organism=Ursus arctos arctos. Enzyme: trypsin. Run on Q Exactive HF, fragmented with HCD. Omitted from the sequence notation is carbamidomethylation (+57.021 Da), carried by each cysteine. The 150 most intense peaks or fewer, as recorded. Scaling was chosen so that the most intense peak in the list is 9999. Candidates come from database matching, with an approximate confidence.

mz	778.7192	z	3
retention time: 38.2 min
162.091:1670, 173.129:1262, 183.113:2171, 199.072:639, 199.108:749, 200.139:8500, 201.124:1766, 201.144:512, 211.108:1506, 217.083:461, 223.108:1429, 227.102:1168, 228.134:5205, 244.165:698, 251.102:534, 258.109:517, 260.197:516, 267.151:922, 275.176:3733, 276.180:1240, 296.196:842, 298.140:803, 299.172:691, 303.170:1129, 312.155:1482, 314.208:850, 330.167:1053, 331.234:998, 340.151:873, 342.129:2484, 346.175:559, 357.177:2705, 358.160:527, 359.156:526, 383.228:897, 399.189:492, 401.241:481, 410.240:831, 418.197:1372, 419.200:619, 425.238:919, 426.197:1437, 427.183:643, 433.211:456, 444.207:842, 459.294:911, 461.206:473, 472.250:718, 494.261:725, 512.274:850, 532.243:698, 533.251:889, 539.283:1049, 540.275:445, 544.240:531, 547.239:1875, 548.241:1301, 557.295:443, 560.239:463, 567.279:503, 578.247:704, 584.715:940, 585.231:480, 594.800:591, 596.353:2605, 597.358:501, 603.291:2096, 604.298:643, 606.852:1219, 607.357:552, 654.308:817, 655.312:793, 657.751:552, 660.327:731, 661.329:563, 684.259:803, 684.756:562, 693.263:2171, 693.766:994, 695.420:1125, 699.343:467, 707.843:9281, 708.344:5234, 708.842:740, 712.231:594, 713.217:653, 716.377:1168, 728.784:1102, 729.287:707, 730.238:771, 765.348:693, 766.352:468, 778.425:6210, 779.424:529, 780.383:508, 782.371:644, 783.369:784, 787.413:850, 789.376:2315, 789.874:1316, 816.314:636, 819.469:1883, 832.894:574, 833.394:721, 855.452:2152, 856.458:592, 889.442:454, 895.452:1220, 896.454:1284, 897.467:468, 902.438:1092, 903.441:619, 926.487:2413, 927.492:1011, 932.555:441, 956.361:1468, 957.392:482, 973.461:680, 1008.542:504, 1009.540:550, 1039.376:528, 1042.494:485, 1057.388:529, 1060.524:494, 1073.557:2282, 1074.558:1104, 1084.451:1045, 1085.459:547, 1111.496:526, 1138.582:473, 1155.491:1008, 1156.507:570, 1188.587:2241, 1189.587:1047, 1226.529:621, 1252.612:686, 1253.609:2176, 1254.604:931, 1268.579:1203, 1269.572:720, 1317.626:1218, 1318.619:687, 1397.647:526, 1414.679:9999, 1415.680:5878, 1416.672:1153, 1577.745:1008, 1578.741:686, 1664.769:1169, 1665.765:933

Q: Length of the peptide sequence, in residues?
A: Peptide length = 20 residues.

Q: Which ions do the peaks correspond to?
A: 1414.68 y12 | 707.84 y12^2 | 200.14 a2 | 1415.68 y12+i | 708.34 y12^2+i | 228.13 b2 | 357.18 b3 | 596.35 y5 | 342.13 int. PED | 926.49 y8 | 789.38 y13^2 | 1073.56 y9 | 1188.59 y10 | 183.11 int. SL-H2O | 855.45 y7 | 201.12 int. SL | 211.11 b2-NH3 | 312.16 int. LES-H2O | 426.20 b4-H2O | 223.11 int. SY-CO | 789.87 y13^2+i | 173.13 int. SL-CO | 1317.63 y11 | 1664.77 y14 | 227.10 int. PE | 1416.67 y12+2i | 695.42 y6 | 1074.56 y9+i | 330.17 int. LES | 539.28 b5-H2O | 1189.59 y10+i | 927.49 y8+i | 1577.75 y13 | 331.23 y3 | 1665.77 y14+i | 459.29 y4 | 340.15 b3-NH3 | 314.21 y3-NH3 | 444.21 b4 | 199.11 int. PE-CO | 708.84 y12^2+2i | 833.39 y14^2+i | 1318.62 y11+i | 1578.74 y13+i | 427.18 b4-NH3 | 199.07 int. ES-H2O | 856.46 y7+i | 594.80 y10^2 | 832.89 y14^2 | 251.10 int. SY | 1397.65 y12-NH3 | 260.20 y2 | 201.14 a2+i | 597.36 y5+i | 401.24 int. SLLS | 560.24 int. PEDFA | 217.08 int. ES | 889.44 y15^2 | 557.30 b5

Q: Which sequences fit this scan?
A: NLESLLSYPEDFACVHQALK - 99%

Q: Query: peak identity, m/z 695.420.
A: That peak, m/z 695.420, is y6: the last 6 residues (VHQALK), charge 1+.

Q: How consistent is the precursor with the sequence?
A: Theory gives m/z 778.7193; the error is then -0.2 ppm.